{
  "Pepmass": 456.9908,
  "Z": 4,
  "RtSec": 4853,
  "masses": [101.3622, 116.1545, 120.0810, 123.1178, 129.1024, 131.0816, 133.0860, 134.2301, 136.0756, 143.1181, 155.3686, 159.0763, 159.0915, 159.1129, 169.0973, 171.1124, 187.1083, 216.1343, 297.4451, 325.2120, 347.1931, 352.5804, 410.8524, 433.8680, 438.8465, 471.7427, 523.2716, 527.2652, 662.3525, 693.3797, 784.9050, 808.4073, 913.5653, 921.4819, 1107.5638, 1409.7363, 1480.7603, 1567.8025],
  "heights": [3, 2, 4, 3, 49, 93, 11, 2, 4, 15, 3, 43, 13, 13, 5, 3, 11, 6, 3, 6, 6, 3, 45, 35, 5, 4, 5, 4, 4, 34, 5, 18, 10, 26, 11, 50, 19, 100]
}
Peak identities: 693.3797: y5; 347.1931: y5^2+; 808.4073: y6; 921.4819: y7; 1107.5638: y8; 1409.7363: y11; 1480.7603: y12; 1567.8025: y13; 523.2716: y13^3+; 159.0763: b2; 131.0816: a2; 143.1181: int(AV-CO); 159.1129: int(VS-CO); 169.0973: int(VS-H2O); 171.1124: int(AV); 187.1083: int(VS); 216.1343: int(SK); 120.0810: imm. F; 159.0915: imm. W
Top hit: SAVSASSKWLDGFRKW
Probability: 99%
Elemental formula: C84H125N23O23
Calculated monoisotopic mass: 1823.9319 Da
Matched intensity: 70%
Backbone bonds with an ion: 8 of 15
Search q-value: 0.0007
Source protein: Cytochrome b-c1 complex subunit 7 (Uqcrb, Q9D855)
Position in protein: 5-20
Species: Mus musculus
Precursor neutral mass: 1823.934 Da
Order not shown by the fragments: S1-A2, S6-K8, G12-W16

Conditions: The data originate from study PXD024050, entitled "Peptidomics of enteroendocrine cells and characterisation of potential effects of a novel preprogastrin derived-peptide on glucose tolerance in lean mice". Sample origin: Mus musculus. Digestion enzyme: none used. Mass spectrometer: Q Exactive.